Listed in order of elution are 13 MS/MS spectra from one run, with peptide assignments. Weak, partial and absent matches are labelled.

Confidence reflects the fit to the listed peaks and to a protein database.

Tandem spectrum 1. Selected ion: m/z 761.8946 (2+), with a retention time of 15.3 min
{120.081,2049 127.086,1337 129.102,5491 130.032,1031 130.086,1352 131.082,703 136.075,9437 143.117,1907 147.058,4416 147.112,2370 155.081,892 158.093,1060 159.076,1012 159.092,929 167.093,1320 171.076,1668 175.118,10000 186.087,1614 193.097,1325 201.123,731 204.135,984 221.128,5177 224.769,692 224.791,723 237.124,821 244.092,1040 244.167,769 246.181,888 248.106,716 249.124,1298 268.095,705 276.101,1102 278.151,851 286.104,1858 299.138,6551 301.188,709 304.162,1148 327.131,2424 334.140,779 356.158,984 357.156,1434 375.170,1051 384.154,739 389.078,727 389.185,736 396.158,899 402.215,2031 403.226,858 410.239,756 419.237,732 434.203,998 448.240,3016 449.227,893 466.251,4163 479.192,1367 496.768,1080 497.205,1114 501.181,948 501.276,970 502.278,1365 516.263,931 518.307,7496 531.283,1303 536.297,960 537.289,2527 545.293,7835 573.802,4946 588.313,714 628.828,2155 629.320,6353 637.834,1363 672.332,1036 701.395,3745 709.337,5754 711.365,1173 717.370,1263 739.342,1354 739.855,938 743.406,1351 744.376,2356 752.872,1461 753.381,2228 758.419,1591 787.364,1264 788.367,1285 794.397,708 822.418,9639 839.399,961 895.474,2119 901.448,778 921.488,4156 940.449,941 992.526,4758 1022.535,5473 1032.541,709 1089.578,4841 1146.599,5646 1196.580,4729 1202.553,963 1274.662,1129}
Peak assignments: 175.118 y1 +R, 304.162 y2 +E, 403.226 y3 +V, 531.283 y4 +Q, 701.395 y6 +GI, 895.474 y7 +H(cam), 448.240 y7++, 992.526 y8 +P, 496.768 y8++, 1089.578 y9 +P, 545.293 y9++, 1146.599 y10 +G, 573.802 y10++, 1274.662 y11 +Q, 637.834 y11++, 711.365 y12++ +F, 249.124 b2 +TF, 434.203 b4 +QG, 158.093 y1-NH3, 628.828 y11-H2O++, 629.320 y11-NH3++, 221.128 a2, 753.381 prec-NH3++, 120.081 imm F
Leading candidate: TFQGPPH(cam)GIQVER
Match probability: 65%
Neutral mass: 1521.775 Da

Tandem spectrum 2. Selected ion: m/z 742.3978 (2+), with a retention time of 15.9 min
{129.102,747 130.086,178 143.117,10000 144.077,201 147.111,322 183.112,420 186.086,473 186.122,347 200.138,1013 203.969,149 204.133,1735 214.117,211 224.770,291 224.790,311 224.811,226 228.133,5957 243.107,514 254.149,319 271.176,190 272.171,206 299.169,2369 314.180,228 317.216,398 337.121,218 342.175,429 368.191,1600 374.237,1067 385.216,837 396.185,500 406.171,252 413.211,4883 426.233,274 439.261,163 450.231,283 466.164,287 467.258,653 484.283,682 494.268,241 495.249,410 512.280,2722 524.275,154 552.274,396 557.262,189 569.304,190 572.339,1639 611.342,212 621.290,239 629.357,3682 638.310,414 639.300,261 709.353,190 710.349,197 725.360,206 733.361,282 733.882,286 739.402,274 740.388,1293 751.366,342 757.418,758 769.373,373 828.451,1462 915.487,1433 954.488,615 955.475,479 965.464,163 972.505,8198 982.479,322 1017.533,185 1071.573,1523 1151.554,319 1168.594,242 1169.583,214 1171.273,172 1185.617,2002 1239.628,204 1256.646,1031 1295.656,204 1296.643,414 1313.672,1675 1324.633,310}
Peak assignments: 147.111 y1 +K, 204.133 y2 +G, 317.216 y3 +L, 374.237 y4 +G, 572.339 y6 +PT, 629.357 y7 +G, 757.418 y8 +Q, 828.451 y9 +A, 915.487 y10 +S, 972.505 y11 +G, 1071.573 y12 +V, 1185.617 y13 +N, 1256.646 y14 +A, 1313.672 y15 +G, 228.133 b2 +(cam)-LG, 299.169 b3 +A, 413.211 b4 +N, 512.280 b5 +V, 569.304 b6 +G, 129.102 y1-H2O, 130.086 y1-NH3, 186.122 y2-H2O, 611.342 y7-H2O, 739.402 y8-H2O, 740.388 y8-NH3, 954.488 y11-H2O, 955.475 y11-NH3, 1168.594 y13-NH3, 1239.628 y14-NH3, 1295.656 y15-H2O, 1296.643 y15-NH3, 396.185 b4-NH3, 494.268 b5-H2O, 495.249 b5-NH3, 552.274 b6-NH3, 639.300 b7-NH3, 709.353 b8-H2O, 710.349 b8-NH3, 143.117 a1, 200.138 a2, 271.176 a3, 385.216 a4, 484.283 a5, 733.882 prec-NH3++, 186.086 int AN, 214.117 int NV, 243.107 int GAN, 342.175 int GANV, 426.233 int PTGLG
Leading candidate: (cam)-LGANVGSAQGPTGLGK
Match probability: 35%
Neutral mass: 1482.781 Da

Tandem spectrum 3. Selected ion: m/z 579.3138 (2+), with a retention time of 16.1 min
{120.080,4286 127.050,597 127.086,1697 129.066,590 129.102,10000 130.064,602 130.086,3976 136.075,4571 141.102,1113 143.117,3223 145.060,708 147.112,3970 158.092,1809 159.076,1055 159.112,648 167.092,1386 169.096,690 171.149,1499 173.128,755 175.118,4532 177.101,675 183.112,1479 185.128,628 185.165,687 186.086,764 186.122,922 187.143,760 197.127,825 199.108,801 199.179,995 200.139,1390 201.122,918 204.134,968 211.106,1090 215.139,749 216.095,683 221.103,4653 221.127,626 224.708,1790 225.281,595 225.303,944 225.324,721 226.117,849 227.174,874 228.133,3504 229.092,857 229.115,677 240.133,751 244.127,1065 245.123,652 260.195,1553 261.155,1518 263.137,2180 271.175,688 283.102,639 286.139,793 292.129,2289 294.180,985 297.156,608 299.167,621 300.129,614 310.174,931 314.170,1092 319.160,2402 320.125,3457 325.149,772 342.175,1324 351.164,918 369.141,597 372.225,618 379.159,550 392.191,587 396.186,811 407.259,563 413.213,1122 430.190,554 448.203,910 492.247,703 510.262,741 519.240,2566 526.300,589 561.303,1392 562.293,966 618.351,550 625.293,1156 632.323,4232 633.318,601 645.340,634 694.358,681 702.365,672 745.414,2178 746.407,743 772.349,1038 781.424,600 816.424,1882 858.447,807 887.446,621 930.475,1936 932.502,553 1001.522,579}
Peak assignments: 147.112 y1 +K, 319.160 y2 +D(cam), 448.203 y3 +E, 519.240 y4 +A, 632.323 y5 +L, 745.414 y6 +I, 228.133 b2 +LN, 342.175 b3 +N, 413.213 b4 +A, 526.300 b5 +I, 129.102 y1-H2O, 130.086 y1-NH3, 430.190 y3-H2O, 211.106 b2-NH3, 325.149 b3-NH3, 396.186 b4-NH3, 200.139 a2, 300.129 int NNA, 314.170 int LAE
Leading candidate: LNNAILAED(cam)K
Match probability: 70%
Other contenders: LNNAILAE(cam)DK, probability 5%
Neutral mass: 1156.613 Da

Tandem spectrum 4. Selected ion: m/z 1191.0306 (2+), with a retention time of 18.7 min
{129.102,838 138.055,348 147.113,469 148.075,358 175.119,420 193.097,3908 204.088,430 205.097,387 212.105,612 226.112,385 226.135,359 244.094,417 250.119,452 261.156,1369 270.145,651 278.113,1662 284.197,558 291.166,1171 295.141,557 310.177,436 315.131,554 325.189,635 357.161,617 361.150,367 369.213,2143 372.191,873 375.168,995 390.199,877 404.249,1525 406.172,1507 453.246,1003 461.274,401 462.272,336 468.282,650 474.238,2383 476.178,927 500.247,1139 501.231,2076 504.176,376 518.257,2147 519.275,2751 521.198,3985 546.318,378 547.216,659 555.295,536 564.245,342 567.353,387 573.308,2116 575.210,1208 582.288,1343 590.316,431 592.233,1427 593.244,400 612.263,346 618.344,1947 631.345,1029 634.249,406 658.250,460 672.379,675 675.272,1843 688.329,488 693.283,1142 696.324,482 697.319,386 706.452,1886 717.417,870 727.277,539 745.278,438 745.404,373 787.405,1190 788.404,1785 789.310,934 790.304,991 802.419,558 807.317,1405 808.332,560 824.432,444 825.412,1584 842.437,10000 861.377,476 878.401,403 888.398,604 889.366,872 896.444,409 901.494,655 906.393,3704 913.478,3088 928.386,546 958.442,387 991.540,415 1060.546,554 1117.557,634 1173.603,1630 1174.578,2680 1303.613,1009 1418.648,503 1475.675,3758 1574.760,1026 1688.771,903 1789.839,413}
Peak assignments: 147.113 y1 +K, 261.156 y2 +N, 390.199 y3 +E, 518.257 y4 +Q, 631.345 y5 +I, 842.437 y7 +PN, 913.478 y8 +A, 1060.546 y9 +F, 1117.557 y10 +G, 1174.578 y11 +G, 1303.613 y12 +E, 1418.648 y13 +D, 1475.675 y14 +G, 1574.760 y15 +V, 1688.771 y16 +N, 1789.839 y17 +T, 278.113 b2 +(cam)-YG, 406.172 b3 +Q, 521.198 b4 +D, 592.233 b5 +A, 693.283 b6 +T, 807.317 b7 +N, 906.393 b8 +V, 129.102 y1-H2O, 372.191 y3-H2O, 500.247 y4-H2O, 501.231 y4-NH3, 824.432 y7-H2O, 825.412 y7-NH3, 896.444 y8-NH3, 504.176 b4-NH3, 575.210 b5-NH3, 675.272 b6-H2O, 789.310 b7-H2O, 790.304 b7-NH3, 888.398 b8-H2O, 889.366 b8-NH3, 193.097 a1, 250.119 a2, 564.245 a5, 878.401 a8, 205.097 int GF, 212.105 int PN, 244.094 int QD, 315.131 int QDA, 325.189 int PNI, 453.246 int PNIQ, 582.288 int PNIQE
Leading candidate: (cam)-YGQDATNVGDEGGFAPNIQENK
Match probability: 70%
Neutral mass: 2380.047 Da

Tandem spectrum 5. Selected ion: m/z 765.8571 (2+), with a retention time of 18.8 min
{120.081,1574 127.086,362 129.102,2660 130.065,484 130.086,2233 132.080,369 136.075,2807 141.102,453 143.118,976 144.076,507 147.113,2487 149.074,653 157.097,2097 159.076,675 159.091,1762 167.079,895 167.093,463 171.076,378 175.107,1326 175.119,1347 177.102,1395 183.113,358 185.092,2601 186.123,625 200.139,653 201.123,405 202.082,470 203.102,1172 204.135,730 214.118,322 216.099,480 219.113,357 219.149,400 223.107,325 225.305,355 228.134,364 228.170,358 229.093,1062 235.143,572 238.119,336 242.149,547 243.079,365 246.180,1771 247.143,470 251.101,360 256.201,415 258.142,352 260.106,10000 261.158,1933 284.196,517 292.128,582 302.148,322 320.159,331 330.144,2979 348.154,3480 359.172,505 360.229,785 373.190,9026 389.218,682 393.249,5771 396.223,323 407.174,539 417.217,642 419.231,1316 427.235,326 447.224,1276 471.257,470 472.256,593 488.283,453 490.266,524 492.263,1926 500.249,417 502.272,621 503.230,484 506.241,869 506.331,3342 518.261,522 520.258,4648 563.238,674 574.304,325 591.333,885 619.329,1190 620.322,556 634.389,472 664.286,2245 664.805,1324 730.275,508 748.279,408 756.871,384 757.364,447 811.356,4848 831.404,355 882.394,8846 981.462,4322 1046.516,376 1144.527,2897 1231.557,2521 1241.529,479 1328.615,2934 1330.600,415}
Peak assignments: 175.119 y1 +R, 563.238 y4 +D(cam)SE, 664.286 y5 +T, 811.356 y6 +F, 882.394 y7 +A, 981.462 y8 +V, 1144.527 y9 +Y, 1231.557 y10 +S, 1328.615 y11 +P, 664.805 y11++, 203.102 b2 +TT, 185.092 b2-H2O, 175.107 a2, 302.148 int AFT-H2O, 320.159 int AFT, 330.144 int PSY-H2O, 348.154 int PSY, 419.231 int VAFT, 447.224 int PSYV, 518.261 int PSYVA, 120.081 imm F, 136.075 imm Y
Leading candidate: TTPSYVAFTD(cam)SER
Match probability: 40%
Other contenders: TTPSYVAFTDSE(cam)R, probability 35%
Neutral mass: 1529.700 Da

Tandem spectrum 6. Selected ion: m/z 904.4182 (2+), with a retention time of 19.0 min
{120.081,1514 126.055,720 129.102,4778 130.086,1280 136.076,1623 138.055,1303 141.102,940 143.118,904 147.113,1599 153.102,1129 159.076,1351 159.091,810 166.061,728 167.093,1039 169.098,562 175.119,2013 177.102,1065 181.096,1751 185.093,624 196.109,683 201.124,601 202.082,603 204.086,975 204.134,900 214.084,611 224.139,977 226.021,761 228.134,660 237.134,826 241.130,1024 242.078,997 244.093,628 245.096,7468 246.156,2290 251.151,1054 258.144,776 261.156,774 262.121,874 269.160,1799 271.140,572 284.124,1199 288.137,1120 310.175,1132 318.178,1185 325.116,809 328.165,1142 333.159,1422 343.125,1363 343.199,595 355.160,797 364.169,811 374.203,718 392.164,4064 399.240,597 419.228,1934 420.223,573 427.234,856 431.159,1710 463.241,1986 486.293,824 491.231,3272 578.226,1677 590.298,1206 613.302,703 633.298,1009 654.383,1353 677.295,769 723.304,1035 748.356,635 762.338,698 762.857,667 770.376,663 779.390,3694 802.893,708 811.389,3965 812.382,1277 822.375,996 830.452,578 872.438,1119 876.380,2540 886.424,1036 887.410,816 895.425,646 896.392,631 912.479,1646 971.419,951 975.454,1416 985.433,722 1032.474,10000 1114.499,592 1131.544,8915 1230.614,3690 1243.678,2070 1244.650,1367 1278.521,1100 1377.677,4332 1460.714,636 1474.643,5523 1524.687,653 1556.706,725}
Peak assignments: 147.113 y1 +K, 310.175 y2 +Y, 633.298 y4 +H(cam)E, 762.338 y5 +E, 876.380 y6 +N, 975.454 y7 +V, 1032.474 y8 +G, 1131.544 y9 +V, 1230.614 y10 +V, 1377.677 y11 +F, 762.857 y12++ +M(ox), 811.389 y13++ +P, 284.124 b3 +DAP, 431.159 b4 +M(ox), 578.226 b5 +F, 677.295 b6 +V, 129.102 y1-H2O, 130.086 y1-NH3, 1114.499 y9-NH3, 1460.714 y12-CH4SO, 779.390 y13-CH4SO++, 613.302 b6-CH4SO, 159.076 a2, 895.425 prec-H2O++, 271.140 int GVN, 392.164 int PM(ox)F, 491.231 int PM(ox)FV, 590.298 int PM(ox)FVV, 120.081 imm F, 136.076 imm Y
Leading candidate: DAPM(ox)FVVGVNEH(cam)EYK
Match probability: 50%
Other contenders: DAPM(ox)FVVGVNEHE(cam)YK, probability 25%
Neutral mass: 1806.822 Da

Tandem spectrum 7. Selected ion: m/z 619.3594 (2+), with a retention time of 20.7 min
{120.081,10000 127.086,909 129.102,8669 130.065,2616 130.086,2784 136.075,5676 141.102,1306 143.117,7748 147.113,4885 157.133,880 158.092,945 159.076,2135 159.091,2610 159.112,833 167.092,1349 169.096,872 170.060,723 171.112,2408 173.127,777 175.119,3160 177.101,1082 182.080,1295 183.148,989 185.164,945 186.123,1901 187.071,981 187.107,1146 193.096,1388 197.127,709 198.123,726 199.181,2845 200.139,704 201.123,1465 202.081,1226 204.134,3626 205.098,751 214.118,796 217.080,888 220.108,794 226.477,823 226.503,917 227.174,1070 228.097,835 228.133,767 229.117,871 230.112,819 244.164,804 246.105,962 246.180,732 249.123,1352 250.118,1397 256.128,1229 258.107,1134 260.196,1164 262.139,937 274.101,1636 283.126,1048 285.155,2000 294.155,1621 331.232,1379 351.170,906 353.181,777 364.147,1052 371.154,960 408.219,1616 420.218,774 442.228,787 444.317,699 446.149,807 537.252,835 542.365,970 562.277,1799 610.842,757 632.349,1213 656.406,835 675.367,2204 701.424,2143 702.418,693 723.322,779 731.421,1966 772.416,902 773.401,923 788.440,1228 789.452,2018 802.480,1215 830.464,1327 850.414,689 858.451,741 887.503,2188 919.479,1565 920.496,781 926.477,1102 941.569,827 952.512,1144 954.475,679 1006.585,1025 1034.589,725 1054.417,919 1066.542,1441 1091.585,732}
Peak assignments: 147.113 y1 +K, 204.134 y2 +G, 408.219 y4 +GF, 632.349 b5, 731.421 b6 +V, 887.503 b8 +VG, 1034.589 b9 +F, 1091.585 b10 +G, 129.102 y1-H2O, 130.086 y1-NH3, 186.123 y2-H2O, 187.107 y2-NH3, 1006.585 y10-H2O, 610.842 prec-NH3++, 120.081 imm F
Leading candidate: (cam)-RFVTAVVGFGK
Match probability: 50%
Neutral mass: 1236.704 Da

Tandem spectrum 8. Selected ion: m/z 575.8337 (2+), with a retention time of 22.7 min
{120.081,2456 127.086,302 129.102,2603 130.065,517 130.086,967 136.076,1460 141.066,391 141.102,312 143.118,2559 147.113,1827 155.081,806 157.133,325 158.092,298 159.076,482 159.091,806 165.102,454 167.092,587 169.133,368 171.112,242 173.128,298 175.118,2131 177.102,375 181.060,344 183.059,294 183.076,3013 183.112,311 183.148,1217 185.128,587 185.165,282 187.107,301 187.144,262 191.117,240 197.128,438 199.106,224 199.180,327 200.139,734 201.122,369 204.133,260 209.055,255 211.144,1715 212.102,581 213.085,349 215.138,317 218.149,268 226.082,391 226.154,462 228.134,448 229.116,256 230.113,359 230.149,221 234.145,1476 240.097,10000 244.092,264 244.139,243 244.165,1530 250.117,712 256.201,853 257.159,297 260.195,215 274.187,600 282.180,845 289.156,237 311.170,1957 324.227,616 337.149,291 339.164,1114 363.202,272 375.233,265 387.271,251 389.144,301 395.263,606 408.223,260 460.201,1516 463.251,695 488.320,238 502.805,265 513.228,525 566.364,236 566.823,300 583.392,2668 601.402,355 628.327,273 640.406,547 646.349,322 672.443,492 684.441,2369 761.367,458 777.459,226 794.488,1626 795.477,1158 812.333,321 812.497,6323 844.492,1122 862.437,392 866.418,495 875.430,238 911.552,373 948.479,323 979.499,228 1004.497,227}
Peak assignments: 175.118 y1 +R, 274.187 y2 +V, 387.271 y3 +I, 583.392 y5 +PV, 684.441 y6 +T, 812.497 y7 +Q, 183.076 b2 +(fo)-GP, 240.097 b3 +G, 339.164 b4 +V, 158.092 y1-NH3, 257.159 y2-NH3, 566.364 y5-NH3, 794.488 y7-H2O, 795.477 y7-NH3, 155.081 a2, 212.102 a3, 311.170 a4, 566.823 prec-H2O++, 169.133 int PV-CO, 171.112 int TP-CO, 197.128 int PV, 199.106 int TP, 200.139 int VQ-CO, 228.134 int VQ, 230.113 int QT
Leading candidate: (fo)-GPGVQTPVIVR
Match probability: 85%
Explained intensity: 46% | Bonds covered: 8 of 10 | Neutral mass: 1149.653 Da

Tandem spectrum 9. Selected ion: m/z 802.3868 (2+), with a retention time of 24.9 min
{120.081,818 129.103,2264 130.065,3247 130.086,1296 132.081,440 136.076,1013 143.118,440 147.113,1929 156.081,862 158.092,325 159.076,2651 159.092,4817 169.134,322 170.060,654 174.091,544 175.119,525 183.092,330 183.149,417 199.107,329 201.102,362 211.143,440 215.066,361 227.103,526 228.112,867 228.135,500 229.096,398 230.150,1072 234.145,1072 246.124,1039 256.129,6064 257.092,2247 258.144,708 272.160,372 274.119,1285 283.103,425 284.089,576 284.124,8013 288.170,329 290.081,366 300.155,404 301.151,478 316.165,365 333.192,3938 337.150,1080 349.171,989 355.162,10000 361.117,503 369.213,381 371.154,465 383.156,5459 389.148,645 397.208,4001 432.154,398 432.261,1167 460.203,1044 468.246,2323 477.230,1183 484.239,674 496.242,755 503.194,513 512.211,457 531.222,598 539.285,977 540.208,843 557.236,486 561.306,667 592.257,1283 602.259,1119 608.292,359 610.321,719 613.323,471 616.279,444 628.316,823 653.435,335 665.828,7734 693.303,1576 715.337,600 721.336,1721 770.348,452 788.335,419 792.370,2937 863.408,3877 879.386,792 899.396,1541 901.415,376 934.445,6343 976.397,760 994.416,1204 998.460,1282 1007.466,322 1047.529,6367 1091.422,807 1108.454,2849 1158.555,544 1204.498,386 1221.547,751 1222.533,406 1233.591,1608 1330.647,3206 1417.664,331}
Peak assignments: 147.113 y1 +K, 333.192 y2 +W, 432.261 y3 +V, 561.306 y4 +E, 721.336 y5 +C(cam), 792.370 y6 +A, 863.408 y7 +A, 934.445 y8 +A, 1047.529 y9 +L, 1233.591 y10 +E(cam), 1330.647 y11 +P, 665.828 y11++, 274.119 b2 +WS, 557.236 b4 +PE(cam), 129.103 y1-H2O, 130.086 y1-NH3, 316.165 y2-NH3, 608.292 y10-H2O++, 246.124 a2, 361.117 int AC(cam)E, 371.154 int SPE(cam), 389.148 int C(cam)EV, 397.208 int PE(cam)L, 432.154 int AAC(cam)E, 468.246 int PE(cam)LA, 484.239 int SPE(cam)L, 539.285 int PE(cam)LAA, 610.321 int PE(cam)LAAA, 159.092 imm W
Leading candidate: WSPE(cam)LAAAC(cam)EVWK
Match probability: 90%
Explained intensity: 44% | Bonds covered: 11 of 12 | Protein match: Ribulose bisphosphate carboxylase large chain (rbcL, O03042) | Neutral mass: 1602.759 Da

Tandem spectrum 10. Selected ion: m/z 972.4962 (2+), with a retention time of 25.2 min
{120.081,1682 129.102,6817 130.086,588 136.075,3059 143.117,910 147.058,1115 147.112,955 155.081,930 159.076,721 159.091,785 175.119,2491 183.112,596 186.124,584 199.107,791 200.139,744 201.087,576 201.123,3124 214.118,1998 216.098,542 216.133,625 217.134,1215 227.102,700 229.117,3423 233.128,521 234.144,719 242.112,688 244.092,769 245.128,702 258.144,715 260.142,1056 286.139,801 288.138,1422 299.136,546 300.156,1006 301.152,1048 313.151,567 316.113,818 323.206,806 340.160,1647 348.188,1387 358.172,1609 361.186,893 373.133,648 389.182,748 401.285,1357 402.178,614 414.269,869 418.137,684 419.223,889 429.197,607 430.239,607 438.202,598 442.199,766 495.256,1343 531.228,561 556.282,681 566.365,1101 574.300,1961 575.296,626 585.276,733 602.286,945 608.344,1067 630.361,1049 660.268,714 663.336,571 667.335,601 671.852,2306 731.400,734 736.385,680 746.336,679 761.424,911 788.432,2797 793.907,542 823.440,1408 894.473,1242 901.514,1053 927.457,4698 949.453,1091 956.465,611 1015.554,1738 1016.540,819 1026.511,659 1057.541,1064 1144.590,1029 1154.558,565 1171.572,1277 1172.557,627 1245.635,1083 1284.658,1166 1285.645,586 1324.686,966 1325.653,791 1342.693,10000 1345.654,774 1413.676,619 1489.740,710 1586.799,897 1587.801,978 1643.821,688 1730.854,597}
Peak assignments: 175.119 y1 +R, 401.285 y3 +LL, 630.361 y6 +GGD, 731.400 y7 +T, 788.432 y8 +G, 901.514 y9 +L, 1015.554 y10 +N, 1144.590 y11 +E, 1245.635 y12 +T, 1342.693 y13 +P, 671.852 y13++, 1489.740 y14 +F, 1586.799 y15 +P, 793.907 y15++, 1643.821 y16 +G, 1730.854 y17 +S, 214.118 b2 +(cam)-VG, 301.152 b3 +S, 358.172 b4 +G, 602.286 b6 +PF, 1324.686 y13-H2O, 1325.653 y13-NH3, 663.336 y13-NH3++, 736.385 y14-H2O++, 340.160 b4-H2O, 129.102 a1, 186.124 a2, 574.300 a6, 155.081 int GP, 159.076 int GT, 199.107 int PT, 201.123 int DL-CO, 216.098 int GTG, 217.134 int PF-CO, 229.117 int DL, 242.112 int SGP, 244.092 int EN, 245.128 int PF, 286.139 int GDL, 299.136 int GSGP, 389.182 int SGPF, 120.081 imm F, 1587.801 y15 isotope
Leading candidate: (cam)-VGSGPFPTENLGTGGDLLR
Match probability: 70%
Neutral mass: 1942.978 Da

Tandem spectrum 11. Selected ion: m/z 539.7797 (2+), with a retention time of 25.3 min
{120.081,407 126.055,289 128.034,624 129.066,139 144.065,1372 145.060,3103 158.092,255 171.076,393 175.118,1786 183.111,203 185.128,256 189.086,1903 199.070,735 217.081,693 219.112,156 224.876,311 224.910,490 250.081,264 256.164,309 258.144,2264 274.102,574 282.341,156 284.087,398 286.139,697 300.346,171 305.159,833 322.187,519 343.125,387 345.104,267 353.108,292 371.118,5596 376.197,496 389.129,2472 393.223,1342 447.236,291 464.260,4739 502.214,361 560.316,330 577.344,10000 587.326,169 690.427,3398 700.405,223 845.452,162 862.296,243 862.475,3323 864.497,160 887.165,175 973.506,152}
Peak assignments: 175.118 y1 +R, 322.187 y2 +F, 393.223 y3 +A, 464.260 y4 +A, 577.344 y5 +L, 690.427 y6 +I, 862.475 y7 +D(cam), 217.081 b2 +DT, 389.129 b3 +D(cam), 502.214 b4 +I, 158.092 y1-NH3, 305.159 y2-NH3, 376.197 y3-NH3, 447.236 y4-NH3, 560.316 y5-NH3, 845.452 y7-NH3, 199.070 b2-H2O, 371.118 b3-H2O, 189.086 a2, 185.128 int LA, 219.112 int AF, 256.164 int LAA, 258.144 int D(cam)I-CO, 274.102 int TD(cam), 286.139 int D(cam)I, 120.081 imm F
Leading candidate: DTD(cam)ILAAFR
Match probability: 75%
Neutral mass: 1077.545 Da

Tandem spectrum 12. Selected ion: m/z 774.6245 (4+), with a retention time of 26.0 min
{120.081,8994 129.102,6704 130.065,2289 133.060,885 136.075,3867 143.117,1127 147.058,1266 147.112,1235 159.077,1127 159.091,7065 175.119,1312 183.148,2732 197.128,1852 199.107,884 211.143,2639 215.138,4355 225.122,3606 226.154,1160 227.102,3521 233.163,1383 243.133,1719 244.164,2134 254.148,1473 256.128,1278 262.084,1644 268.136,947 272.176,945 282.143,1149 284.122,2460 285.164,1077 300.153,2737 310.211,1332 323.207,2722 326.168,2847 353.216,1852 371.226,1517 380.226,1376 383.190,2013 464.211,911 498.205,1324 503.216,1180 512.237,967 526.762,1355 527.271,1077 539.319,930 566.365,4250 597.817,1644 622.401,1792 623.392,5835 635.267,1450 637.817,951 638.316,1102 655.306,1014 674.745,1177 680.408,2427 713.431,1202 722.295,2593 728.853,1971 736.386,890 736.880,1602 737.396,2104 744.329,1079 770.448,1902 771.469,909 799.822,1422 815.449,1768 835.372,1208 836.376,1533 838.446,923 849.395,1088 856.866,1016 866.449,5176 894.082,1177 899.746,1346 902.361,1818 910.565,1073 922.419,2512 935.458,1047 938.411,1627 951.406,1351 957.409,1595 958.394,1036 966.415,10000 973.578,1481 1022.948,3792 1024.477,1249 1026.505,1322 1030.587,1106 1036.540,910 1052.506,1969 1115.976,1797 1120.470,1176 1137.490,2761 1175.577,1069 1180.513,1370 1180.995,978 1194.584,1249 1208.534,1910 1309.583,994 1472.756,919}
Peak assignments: none made
Leading candidate: unidentified
Neutral mass: 3094.469 Da

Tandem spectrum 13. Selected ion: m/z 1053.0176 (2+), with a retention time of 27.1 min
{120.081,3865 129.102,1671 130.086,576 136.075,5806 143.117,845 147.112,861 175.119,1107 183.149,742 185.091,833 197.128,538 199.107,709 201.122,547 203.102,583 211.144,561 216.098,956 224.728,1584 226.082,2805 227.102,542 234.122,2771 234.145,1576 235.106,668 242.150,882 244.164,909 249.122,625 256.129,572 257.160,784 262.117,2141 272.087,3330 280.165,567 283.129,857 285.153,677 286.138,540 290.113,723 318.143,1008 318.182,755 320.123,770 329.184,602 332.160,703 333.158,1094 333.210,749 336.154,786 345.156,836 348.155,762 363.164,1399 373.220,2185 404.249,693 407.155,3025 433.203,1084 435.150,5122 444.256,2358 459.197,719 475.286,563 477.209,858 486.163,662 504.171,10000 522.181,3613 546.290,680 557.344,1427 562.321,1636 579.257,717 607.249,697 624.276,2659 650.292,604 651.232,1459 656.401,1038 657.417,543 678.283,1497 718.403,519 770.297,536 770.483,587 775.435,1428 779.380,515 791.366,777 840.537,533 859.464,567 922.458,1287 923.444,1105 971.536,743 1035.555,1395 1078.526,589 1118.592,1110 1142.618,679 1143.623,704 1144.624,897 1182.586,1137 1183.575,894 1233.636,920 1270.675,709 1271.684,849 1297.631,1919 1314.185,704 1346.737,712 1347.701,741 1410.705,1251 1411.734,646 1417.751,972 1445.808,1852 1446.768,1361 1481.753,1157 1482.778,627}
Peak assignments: 147.112 y1 +K, 234.145 y2 +S, 333.210 y3 +V, 404.249 y4 +A, 475.286 y5 +A, 562.321 y6 +S, 718.403 y8 +GV, 775.435 y9 +G, 922.458 y10 +M(ox), 1035.555 y11 +L, 1297.631 y13 +DF, 1410.705 y14 +L, 1481.753 y15 +A, 262.117 b2 +(cam)-GF, 363.164 b3 +T, 477.209 b4 +N, 624.276 b5 +F, 923.444 b8 +ALD, 1183.575 b10 +FL, 129.102 y1-H2O, 130.086 y1-NH3, 1233.636 y13-CH4SO, 345.156 b3-H2O, 459.197 b4-H2O, 607.249 b5-NH3, 678.283 b6-NH3, 791.366 b7-NH3, 234.122 a2, 242.150 int AAV, 329.184 int VSAA, 120.081 imm F
Leading candidate: (cam)-GFTNFALDFLM(ox)GGVSAAVSK
Match probability: 60%
Neutral mass: 2104.021 Da

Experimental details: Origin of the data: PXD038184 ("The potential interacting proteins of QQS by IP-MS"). Taxonomy: Arabidopsis thaliana. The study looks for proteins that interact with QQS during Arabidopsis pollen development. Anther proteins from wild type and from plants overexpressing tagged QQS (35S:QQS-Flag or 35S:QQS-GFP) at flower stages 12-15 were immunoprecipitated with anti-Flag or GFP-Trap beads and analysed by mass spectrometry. Conditions of this sample: material: anthers; time: flower stage 12-15; extract: immunoprecipitate. Protease: trypsin. The measurements used LTQ as the mass spectrometer and HCD for fragmentation.